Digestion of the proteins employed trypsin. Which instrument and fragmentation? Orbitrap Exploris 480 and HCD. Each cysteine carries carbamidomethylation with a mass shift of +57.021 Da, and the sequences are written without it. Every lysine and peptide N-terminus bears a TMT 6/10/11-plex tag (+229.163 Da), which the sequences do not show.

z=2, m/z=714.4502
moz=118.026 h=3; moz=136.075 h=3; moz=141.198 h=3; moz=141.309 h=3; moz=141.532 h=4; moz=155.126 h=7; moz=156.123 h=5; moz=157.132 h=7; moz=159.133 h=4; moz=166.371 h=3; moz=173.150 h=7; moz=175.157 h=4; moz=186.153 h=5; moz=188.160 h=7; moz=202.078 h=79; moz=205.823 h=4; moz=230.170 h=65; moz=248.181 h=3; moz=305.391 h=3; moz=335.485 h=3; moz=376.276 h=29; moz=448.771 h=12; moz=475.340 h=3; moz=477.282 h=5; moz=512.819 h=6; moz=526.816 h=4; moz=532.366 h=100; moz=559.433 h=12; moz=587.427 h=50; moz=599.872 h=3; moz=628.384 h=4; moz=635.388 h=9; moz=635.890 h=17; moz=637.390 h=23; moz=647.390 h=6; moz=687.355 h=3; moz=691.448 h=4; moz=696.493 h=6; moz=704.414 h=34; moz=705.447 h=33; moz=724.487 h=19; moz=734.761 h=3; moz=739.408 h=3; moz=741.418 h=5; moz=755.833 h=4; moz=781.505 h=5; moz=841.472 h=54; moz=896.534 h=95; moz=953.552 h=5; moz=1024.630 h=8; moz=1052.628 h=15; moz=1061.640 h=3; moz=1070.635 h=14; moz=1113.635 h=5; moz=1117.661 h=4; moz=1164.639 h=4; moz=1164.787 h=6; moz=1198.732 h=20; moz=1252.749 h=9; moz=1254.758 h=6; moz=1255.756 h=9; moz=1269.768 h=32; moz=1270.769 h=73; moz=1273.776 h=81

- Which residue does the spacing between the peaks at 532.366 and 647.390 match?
  Subtraction gives 115.024, which matches the residue mass of aspartate (D) (115.027).

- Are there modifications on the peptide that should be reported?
  Modifications to report: none.

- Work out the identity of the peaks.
  376.276 y1+, 475.340 y2+, 532.366 y3+, 647.390 y4+, 704.414 y5+, 841.472 y6+, 587.427 b1+, 724.487 b2+, 781.505 b3+, 896.534 b4+, 448.771 b4++, 953.552 b5+, 477.282 b5++, 1052.628 b6+, 526.816 b6++, 559.433 a1+, 696.493 a2+, 1024.630 a6+, 705.447 prec-H2O++, 230.170 cleaved tag

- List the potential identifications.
  KHGDGVK (confident)

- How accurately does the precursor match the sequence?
  The m/z should be 714.4505 in theory, so the error is -0.4 ppm.

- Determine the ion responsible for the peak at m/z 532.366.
  m/z: 532.366 | Ion: y3+ | Description: the last 3 residues (GVK), charge 1+